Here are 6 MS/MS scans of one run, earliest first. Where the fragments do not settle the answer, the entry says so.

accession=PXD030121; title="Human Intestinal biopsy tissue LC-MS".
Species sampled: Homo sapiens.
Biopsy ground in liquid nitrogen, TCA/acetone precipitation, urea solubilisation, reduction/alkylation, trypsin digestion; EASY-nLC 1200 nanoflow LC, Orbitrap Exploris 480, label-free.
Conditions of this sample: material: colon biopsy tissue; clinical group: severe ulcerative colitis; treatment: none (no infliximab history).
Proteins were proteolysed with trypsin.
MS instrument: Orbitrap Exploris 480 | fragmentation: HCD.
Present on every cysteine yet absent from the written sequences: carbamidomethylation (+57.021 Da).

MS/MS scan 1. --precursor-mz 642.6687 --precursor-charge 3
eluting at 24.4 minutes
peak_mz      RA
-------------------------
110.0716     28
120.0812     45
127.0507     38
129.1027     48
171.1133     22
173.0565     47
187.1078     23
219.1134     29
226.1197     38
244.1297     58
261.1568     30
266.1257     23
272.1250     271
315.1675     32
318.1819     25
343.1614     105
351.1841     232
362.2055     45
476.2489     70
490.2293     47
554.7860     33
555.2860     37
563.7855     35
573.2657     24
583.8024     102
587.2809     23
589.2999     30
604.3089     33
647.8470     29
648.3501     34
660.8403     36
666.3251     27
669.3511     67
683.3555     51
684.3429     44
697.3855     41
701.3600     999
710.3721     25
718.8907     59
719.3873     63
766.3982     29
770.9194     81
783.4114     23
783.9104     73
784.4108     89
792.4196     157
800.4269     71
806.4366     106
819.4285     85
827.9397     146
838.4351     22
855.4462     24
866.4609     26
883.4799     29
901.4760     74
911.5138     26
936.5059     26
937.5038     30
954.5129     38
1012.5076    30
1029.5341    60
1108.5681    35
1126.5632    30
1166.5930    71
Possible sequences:
  GDVAFVK(+43.01)HQTVPQNTGGK (0.90)
Intensity explained: 85%
Fragment ions:
* 110.0716 = immonium H
* 120.0812 = immonium F
* 129.1027 = y1-18
* 171.1133 = int VA
* 173.0565 = b2
* 187.1078 = y2-17
* 219.1134 = int AF
* 226.1197 = int PQ
* 244.1297 = a3
* 261.1568 = y3
* 266.1257 = int HQ
* 272.1250 = b3
* 315.1675 = a4
* 318.1819 = int VAF
* 343.1614 = b4
* 351.1841 = y7^2
* 362.2055 = y4
* 476.2489 = y5
* 490.2293 = b5
* 554.7860 = b10-18^2
* 555.2860 = b10-18^2 isotope
* 563.7855 = b10^2
* 583.8024 = y11^2
* 587.2809 = y6-17
* 589.2999 = b6
* 604.3089 = y6
* 660.8403 = y12-17^2
* 669.3511 = y12^2
* 683.3555 = y7-18
* 701.3600 = y7
* 710.3721 = y13-17^2
* 718.8907 = y13^2
* 719.3873 = y13^2 isotope
* 783.4114 = y8-17
* 783.9104 = y14-17^2
* 784.4108 = y14-17^2 isotope
* 792.4196 = y14^2
* 800.4269 = y8
* 819.4285 = y15-17^2
* 827.9397 = y15^2
* 901.4760 = y9
* 1012.5076 = y10-17
* 1029.5341 = y10
* 1108.5681 = b10-18
* 1126.5632 = b10
* 1166.5930 = y11

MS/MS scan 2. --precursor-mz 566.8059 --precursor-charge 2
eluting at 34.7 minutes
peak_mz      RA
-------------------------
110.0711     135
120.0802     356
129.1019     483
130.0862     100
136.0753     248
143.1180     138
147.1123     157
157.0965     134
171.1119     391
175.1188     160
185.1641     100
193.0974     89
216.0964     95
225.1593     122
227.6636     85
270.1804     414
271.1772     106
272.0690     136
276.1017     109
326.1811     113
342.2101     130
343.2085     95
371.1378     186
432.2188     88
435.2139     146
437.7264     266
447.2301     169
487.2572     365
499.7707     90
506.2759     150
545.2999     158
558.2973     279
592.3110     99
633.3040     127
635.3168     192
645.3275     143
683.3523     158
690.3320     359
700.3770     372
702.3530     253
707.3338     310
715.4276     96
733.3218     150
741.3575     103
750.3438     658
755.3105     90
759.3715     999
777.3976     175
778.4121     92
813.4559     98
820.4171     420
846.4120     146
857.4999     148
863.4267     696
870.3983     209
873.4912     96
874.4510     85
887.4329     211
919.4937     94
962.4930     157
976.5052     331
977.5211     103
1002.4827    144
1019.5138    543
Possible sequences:
  IGVLDEGK(+43.01)MK (0.85)
  another sequence or form (0.15)
Intensity explained: 33%
Fragment ions:
* 129.1019 = y1-18
* 130.0862 = y1-17
* 143.1180 = a2
* 147.1123 = y1
* 171.1119 = b2
* 270.1804 = b3
* 432.2188 = y7^2
* 506.2759 = y4
* 635.3168 = y5
* 733.3218 = y6-17
* 750.3438 = y6
* 863.4267 = y7
* 962.4930 = y8
* 1002.4827 = y9-17
* 1019.5138 = y9

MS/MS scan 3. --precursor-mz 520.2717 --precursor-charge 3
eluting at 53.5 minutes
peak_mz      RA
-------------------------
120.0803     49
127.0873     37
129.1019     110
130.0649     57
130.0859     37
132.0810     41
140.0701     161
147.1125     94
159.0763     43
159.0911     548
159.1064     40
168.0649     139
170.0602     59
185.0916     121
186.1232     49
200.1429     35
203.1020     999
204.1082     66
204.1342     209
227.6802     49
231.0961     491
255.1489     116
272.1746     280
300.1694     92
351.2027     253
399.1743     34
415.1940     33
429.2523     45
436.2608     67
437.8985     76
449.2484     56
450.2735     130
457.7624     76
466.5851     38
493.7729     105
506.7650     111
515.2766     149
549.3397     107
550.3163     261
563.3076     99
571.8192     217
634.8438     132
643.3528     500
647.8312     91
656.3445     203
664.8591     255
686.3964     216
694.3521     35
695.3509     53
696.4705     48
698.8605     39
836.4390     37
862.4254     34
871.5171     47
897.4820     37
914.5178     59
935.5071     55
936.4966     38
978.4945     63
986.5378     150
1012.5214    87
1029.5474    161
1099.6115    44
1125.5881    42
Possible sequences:
  TEWLDGK(+43.01)HVVFGK (0.90)
Intensity explained: 64%
Fragment ions:
* 120.0803 = immonium F
* 129.1019 = y1-18
* 130.0859 = y1-17
* 147.1125 = y1
* 159.0911 = immonium W
* 186.1232 = y2-18
* 203.1020 = a2
* 204.1342 = y2
* 231.0961 = b2
* 272.1746 = int WL-28
* 300.1694 = int WL
* 351.2027 = y3
* 415.1940 = int WLD
* 429.2523 = y7^2
* 449.2484 = y8-17^2
* 450.2735 = y4
* 457.7624 = y8^2
* 506.7650 = y9-17^2
* 515.2766 = y9^2
* 549.3397 = y5
* 563.3076 = y10-17^2
* 571.8192 = y10^2
* 656.3445 = y11-17^2
* 664.8591 = y11^2
* 686.3964 = y6
* 914.5178 = y8
* 1012.5214 = y9-17
* 1029.5474 = y9

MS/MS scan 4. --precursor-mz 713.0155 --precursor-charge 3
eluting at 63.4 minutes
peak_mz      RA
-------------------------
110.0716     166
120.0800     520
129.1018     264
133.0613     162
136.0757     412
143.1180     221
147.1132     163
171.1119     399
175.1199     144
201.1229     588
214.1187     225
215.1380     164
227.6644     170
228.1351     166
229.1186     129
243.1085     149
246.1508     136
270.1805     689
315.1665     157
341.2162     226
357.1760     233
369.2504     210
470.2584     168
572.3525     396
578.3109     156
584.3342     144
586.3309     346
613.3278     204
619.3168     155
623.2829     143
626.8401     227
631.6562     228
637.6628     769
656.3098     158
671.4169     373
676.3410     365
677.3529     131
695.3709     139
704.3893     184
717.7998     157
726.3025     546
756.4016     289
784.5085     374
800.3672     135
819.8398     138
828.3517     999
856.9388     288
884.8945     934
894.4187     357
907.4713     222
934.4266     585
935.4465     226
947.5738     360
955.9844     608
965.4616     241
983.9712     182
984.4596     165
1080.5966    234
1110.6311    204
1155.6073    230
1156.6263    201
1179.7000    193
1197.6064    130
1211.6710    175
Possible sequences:
  GLVVLGFPCNQFGHQENAK and a sodium ion in place of a proton (+21.982 Da), position not fixed by the fragments (0.40)
  another sequence or form (0.60)
Fragment ions:
* 110.0716 = immonium H
* 120.0800 = immonium F
* 129.1018 = y1-18
* 143.1180 = a2
* 147.1132 = y1
* 171.1119 = b2
* 201.1229 = y2-17
* 270.1805 = b3
* 315.1665 = y3-17
* 369.2504 = b4
* 623.2829 = y16^3
* 656.3098 = y17^3
* 717.7998 = y12-17^2
* 726.3025 = y12^2
* 819.8398 = y14-17^2
* 828.3517 = y14^2
* 884.8945 = y15^2
* 894.4187 = b16-18^2
* 934.4266 = y16^2
* 983.9712 = y17^2

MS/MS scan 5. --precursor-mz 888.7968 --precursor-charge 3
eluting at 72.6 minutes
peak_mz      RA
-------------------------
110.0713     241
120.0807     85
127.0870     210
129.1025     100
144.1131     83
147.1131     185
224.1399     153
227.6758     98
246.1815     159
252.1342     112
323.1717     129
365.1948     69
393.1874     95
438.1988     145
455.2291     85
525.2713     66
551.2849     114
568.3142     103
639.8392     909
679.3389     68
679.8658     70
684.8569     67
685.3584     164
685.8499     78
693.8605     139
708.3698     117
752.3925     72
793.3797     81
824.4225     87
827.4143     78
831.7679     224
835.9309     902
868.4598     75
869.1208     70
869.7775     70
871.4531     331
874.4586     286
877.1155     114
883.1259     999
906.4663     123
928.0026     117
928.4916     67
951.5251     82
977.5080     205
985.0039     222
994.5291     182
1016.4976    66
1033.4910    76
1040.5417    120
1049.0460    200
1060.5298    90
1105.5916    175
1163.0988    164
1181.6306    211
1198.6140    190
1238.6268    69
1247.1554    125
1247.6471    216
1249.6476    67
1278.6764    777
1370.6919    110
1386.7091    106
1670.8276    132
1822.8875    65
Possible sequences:
  K(+43.01)PADLQNLAPGTHPPFITFNSEVK (0.55)
  (+43.01)-KPADLQNLAPGTHPPFITFNSEVK (0.35)
  another sequence or form (0.10)
Same sequence; the site is what is uncertain.
Fragment ions (first sequence):
* 110.0713 = immonium H
* 120.0807 = immonium F
* 129.1025 = y1-18
* 144.1131 = a1
* 147.1131 = y1
* 246.1815 = y2
* 252.1342 = b2-17
* 323.1717 = b3-17
* 393.1874 = int PGTH
* 438.1988 = b4-17
* 455.2291 = b4
* 525.2713 = int PADLQ
* 551.2849 = b5-17
* 568.3142 = b5
* 639.8392 = y11^2
* 679.3389 = b6-17
* 684.8569 = b13-18^2
* 685.3584 = b13-17^2
* 693.8605 = b13^2
* 708.3698 = y12^2
* 793.3797 = b7-17
* 824.4225 = y7
* 827.4143 = y15-17^2
* 831.7679 = y23^3
* 835.9309 = y15^2
* 871.4531 = y16^2
* 883.1259 = precursor-17^3
* 906.4663 = b8-17
* 928.0026 = y17^2
* 977.5080 = b9-17
* 985.0039 = y18^2
* 994.5291 = b9
* 1040.5417 = y19-17^2
* 1049.0460 = y19^2
* 1105.5916 = y20^2
* 1163.0988 = y21^2
* 1181.6306 = y10
* 1198.6140 = y22^2
* 1238.6268 = y23-17^2
* 1247.1554 = y23^2
* 1247.6471 = y23^2 isotope
* 1249.6476 = b12
* 1278.6764 = y11
* 1386.7091 = b13
* 1670.8276 = y15

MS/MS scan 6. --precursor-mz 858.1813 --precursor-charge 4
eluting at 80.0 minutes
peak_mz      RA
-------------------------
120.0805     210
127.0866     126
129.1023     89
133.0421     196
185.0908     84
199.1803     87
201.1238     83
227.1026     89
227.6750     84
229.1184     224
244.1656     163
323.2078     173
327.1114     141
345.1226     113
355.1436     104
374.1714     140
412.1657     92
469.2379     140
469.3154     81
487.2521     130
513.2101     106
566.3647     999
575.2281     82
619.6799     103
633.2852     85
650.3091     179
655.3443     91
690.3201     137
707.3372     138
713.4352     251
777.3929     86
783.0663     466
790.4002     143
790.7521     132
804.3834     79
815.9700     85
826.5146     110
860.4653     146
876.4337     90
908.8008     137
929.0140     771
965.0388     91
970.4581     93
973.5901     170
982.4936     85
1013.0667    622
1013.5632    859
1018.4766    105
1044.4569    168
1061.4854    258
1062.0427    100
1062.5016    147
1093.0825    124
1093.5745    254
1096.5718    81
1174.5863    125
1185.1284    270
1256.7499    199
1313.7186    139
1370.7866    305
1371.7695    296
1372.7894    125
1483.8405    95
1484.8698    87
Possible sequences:
  VESK(+43.01)YGPPCPSCPAPEFLGGPSVFLFPPKPK (0.85)
  another sequence or form (0.15)
Intensity explained: 74%
Fragment ions:
* 120.0805 = immonium F
* 129.1023 = y1-18
* 133.0421 = immonium C(cam)
* 185.0908 = int PS
* 201.1238 = a2
* 227.1026 = int PE
* 229.1184 = b2
* 244.1656 = y2
* 323.2078 = int PPK
* 327.1114 = int CPS-18
* 345.1226 = int CPS
* 355.1436 = int PPC
* 374.1714 = int PEF
* 412.1657 = int GPPC
* 469.2379 = b4-18
* 469.3154 = y4
* 487.2521 = b4
* 513.2101 = int PSCPA
* 566.3647 = y5
* 619.6799 = y17^3
* 633.2852 = b5-17
* 650.3091 = b5
* 655.3443 = int PAPEFL
* 690.3201 = b6-17
* 707.3372 = b6
* 713.4352 = y6
* 804.3834 = b7
* 815.9700 = y15^2
* 826.5146 = y7
* 929.0140 = y17^2
* 973.5901 = y8
* 1013.0667 = y19^2
* 1013.5632 = y19^2 isotope
* 1044.4569 = b9-17
* 1061.4854 = b9
* 1093.0825 = y20^2
* 1093.5745 = y20^2 isotope
* 1185.1284 = y22^2
* 1256.7499 = y11
* 1370.7866 = y13
* 1483.8405 = y14